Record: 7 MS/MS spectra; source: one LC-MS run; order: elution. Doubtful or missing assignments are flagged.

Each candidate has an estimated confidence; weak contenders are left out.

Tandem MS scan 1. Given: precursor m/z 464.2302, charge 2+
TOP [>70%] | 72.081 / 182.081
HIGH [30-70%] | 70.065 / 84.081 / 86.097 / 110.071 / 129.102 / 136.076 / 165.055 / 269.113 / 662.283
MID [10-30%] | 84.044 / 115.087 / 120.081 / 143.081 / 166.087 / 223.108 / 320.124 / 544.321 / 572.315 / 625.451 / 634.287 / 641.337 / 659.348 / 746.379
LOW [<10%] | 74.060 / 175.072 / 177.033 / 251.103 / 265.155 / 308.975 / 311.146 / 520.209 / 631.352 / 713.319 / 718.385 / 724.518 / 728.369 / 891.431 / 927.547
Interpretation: ASRGSLSSY
Match confidence: very likely
Other possibilities: -
Modified residues: none | Chemical formula: C38H62N12O15 | Mass error: +0.1 ppm
Ion assignments: 86.097 (imm(L/I)); 136.076 (imm(Y)); 182.081 (y1); 251.103 (y2-H2O); 269.113 (y2); 544.321 (a6); 572.315 (b6); 631.352 (a7); 641.337 (b7-H2O); 659.348 (b7); 718.385 (a8); 728.369 (b8-H2O); 746.379 (b8)

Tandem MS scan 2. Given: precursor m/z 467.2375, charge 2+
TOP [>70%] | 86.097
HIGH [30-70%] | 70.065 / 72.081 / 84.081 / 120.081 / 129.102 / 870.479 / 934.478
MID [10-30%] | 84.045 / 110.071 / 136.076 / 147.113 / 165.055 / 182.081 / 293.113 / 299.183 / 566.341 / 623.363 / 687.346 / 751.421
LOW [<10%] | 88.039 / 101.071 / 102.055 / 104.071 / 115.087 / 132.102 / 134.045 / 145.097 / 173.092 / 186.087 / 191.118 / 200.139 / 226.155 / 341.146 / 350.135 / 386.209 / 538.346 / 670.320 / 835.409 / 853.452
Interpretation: no confident match

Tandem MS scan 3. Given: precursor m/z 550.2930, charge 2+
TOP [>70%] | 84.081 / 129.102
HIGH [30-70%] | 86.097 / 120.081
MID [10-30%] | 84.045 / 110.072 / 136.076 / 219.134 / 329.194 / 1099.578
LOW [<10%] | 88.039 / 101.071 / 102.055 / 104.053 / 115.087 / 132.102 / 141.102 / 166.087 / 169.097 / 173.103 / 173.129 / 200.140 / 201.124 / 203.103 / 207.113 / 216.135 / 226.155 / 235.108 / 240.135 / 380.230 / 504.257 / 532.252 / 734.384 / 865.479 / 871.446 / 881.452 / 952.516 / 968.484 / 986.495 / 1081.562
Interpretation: FSKKNFESL
Match confidence: likely
Other possibilities: -
Ion assignments: 84.045 (imm(E-H2O)); 84.081 (imm(K-NH3)); 86.097 (imm(L/I)); 102.055 (imm(E)); 120.081 (imm(F)); 132.102 (y1); 201.124 (y2-H2O); 207.113 (a2); 219.134 (y2); 235.108 (b2); 865.479 (y7); 881.452 (b7); 952.516 (y8); 968.484 (b8); 1099.578 (parent)

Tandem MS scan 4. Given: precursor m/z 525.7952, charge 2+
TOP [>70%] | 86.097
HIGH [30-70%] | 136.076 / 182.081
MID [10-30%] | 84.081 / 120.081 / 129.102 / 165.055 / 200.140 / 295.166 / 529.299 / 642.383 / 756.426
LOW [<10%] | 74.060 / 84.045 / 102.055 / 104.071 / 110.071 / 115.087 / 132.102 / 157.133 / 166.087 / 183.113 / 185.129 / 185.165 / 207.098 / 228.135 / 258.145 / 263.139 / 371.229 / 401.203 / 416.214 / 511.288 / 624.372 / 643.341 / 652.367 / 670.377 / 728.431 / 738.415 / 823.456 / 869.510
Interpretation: AISSGLNILY
Match confidence: very likely
Other possibilities: -
Modified residues: none | Chemical formula: C48H79N11O15 | Mass error: +0.1 ppm | Source protein: Probable E3 ubiquitin-protein ligase HECTD4 (HECTD4, Q9Y4D8)
Ion assignments: 86.097 (imm(L/I)); 136.076 (imm(Y)); 157.133 (a2); 182.081 (y1); 185.129 (b2); 200.140 (LN-CO internal); 228.135 (LN internal); 258.145 (SGL internal); 295.166 (y2); 416.214 (b5); 511.288 (b6-H2O); 529.299 (b6); 643.341 (b7); 728.431 (a8); 738.415 (b8-H2O); 756.426 (b8); 869.510 (b9)

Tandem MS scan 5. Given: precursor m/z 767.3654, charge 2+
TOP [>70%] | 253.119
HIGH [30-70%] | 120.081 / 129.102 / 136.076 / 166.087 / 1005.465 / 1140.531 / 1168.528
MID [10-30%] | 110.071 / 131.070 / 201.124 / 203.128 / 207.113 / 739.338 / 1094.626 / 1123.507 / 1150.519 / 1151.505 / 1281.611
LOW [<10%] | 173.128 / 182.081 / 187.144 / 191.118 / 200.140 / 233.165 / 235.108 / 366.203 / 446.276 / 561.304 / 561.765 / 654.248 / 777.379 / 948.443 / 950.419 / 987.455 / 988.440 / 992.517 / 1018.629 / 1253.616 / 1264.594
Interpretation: FAKVDTDGNGYISF
Match confidence: near certain
Other possibilities: -
Modified residues: none | Chemical formula: C70H100N16O23 | Mass error: +1.0 ppm | Source protein: Plastin-2 (LCP1, P13796)
Ion assignments: 120.081 (imm(F)); 136.076 (imm(Y)); 166.087 (y1); 173.128 (IS-CO internal); 191.118 (a2); 200.140 (AK internal); 201.124 (IS internal); 235.108 (y2-H2O); 253.119 (y2); 366.203 (y3); 446.276 (b4); 561.304 (b5); 739.338 (y7-H2O); 777.379 (b7); 948.443 (b9); 987.455 (b10-H2O); 988.440 (b10-NH3); 1005.465 (b10); 1140.531 (a11); 1150.519 (b11-H2O); 1151.505 (b11-NH3); 1168.528 (b11); 1253.616 (a12); 1264.594 (b12-NH3); 1281.611 (b12)

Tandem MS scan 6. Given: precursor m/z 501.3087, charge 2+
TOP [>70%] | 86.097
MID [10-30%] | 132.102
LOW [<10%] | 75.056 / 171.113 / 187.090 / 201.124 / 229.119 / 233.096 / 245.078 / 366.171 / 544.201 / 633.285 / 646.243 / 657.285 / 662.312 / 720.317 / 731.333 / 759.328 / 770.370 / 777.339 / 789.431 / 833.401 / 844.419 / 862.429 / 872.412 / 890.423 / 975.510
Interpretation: unknown

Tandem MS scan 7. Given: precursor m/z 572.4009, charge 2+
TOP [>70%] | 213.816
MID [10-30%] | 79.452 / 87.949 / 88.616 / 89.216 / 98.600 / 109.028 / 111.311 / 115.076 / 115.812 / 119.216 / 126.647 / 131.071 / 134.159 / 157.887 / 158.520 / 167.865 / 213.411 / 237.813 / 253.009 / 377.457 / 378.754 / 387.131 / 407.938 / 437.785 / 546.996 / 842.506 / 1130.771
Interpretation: no confident match

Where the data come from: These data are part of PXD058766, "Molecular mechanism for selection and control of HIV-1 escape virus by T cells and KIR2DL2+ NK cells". Organisms in this study: Homo sapiens and Human immunodeficiency virus 1. No protease digestion was performed before the peptides were measured. MS used: Q Exactive HF.